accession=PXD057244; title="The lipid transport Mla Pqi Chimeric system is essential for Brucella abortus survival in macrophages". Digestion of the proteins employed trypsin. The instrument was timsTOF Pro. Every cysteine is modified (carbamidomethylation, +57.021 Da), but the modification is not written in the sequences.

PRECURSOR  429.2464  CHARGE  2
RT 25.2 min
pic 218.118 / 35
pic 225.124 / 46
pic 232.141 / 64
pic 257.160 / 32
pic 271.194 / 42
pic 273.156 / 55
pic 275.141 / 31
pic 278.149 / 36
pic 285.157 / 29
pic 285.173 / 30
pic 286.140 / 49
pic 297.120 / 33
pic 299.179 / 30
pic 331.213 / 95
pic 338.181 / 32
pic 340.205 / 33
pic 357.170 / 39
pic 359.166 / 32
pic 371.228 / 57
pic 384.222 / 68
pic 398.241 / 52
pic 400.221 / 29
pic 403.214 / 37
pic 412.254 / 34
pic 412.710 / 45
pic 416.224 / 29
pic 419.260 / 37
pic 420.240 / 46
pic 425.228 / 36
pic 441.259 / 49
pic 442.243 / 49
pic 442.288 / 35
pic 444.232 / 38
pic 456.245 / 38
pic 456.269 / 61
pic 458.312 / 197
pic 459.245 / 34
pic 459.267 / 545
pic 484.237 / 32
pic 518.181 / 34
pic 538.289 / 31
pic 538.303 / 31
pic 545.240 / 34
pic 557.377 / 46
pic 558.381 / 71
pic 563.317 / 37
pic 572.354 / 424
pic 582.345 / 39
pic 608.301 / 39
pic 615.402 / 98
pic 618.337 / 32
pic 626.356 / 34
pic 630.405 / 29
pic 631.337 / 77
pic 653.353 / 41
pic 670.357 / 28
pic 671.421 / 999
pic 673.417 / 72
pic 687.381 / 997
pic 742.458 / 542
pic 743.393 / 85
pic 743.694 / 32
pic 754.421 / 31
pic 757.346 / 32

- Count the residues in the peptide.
  8 residues long.

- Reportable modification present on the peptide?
  None to report.

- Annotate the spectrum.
  232.141: y2 +GR
331.213: y3 +V
459.267: y4 +Q
572.354: y5 +I
687.381: y6 +D
286.140: b3 +GID
626.356: b6 +IQV
441.259: y4-H2O
442.243: y4-NH3
670.357: y6-NH3
420.240: precursor-H2O(2+)
285.157: internal QVG
456.245: internal DIQV

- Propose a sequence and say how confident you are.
  GIDIQVGR - confident, 99%
Looks chimeric with: LAGGVAVIR (2+, m/z 428.27): b5 398.241, y4 458.312, y5 557.377, y7 671.421, y8 742.458